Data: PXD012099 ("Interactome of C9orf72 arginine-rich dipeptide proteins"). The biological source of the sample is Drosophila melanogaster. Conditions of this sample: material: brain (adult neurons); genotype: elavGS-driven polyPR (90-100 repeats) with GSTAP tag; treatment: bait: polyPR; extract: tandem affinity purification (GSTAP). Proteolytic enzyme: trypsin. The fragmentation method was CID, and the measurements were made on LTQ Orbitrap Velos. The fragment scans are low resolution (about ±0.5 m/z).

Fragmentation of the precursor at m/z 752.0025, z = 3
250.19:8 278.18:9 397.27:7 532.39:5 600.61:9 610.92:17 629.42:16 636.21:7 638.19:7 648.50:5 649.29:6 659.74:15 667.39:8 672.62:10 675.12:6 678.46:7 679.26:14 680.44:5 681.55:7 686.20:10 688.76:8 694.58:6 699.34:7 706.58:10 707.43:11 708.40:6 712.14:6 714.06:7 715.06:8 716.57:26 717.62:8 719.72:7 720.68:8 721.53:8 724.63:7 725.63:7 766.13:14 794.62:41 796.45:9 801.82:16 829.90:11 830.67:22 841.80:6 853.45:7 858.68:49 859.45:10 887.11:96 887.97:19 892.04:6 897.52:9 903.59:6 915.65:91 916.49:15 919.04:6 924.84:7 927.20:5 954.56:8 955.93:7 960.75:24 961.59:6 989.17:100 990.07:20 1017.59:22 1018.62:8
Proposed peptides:
#1 GYGFGGGAGC(+57.02)LSTDTGAH(+57.02)LNRE [weak]
#2 GYGFGGGAGC(+57.02)LSTDTGAHLNRE(+57.02) [very weak]
#3 GYGFGGGAGC(+57.02)LSTD(+57.02)TGAHLNRE [very weak]
Localization is not certain.
Precursor neutral mass: 2252.986 Da
Fragment assignments, assuming the first:
250.19 8 a3
278.18 9 b3
397.27 7 unassigned
532.39 5 unassigned
600.61 9 unassigned
610.92 17 y18^3+
629.42 16 y11^2+
636.21 7 unassigned
638.19 7 unassigned
648.50 5 unassigned
649.29 6 b8-18
659.74 15 y19^3+
667.39 8 b8
672.62 10 unassigned
675.12 6 unassigned
678.46 7 unassigned
679.26 14 unassigned
680.44 5 unassigned
681.55 7 unassigned
686.20 10 y12^2+
688.76 8 unassigned
694.58 6 unassigned
699.34 7 unassigned
706.58 10 unassigned
707.43 11 y5-18
708.40 6 unassigned
712.14 6 unassigned
714.06 7 unassigned
715.06 8 unassigned
716.57 26 unassigned
717.62 8 unassigned
719.72 7 unassigned
720.68 8 unassigned
721.53 8 unassigned
724.63 7 unassigned
725.63 7 unassigned
766.13 14 y13^2+
794.62 41 y14^2+
796.45 9 y6
801.82 16 unassigned
829.90 11 y15^2+
830.67 22 unassigned
841.80 6 unassigned
853.45 7 y7
858.68 49 y16^2+
859.45 10 unassigned
887.11 96 y17^2+
887.97 19 unassigned
892.04 6 unassigned
897.52 9 unassigned
903.59 6 unassigned
915.65 91 y18^2+
916.49 15 unassigned
919.04 6 b19^2+
924.84 7 unassigned
927.20 5 unassigned
954.56 8 y8
955.93 7 unassigned
960.75 24 unassigned
961.59 6 unassigned
989.17 100 y19^2+
990.07 20 unassigned
1017.59 22 y20^2+
1018.62 8 unassigned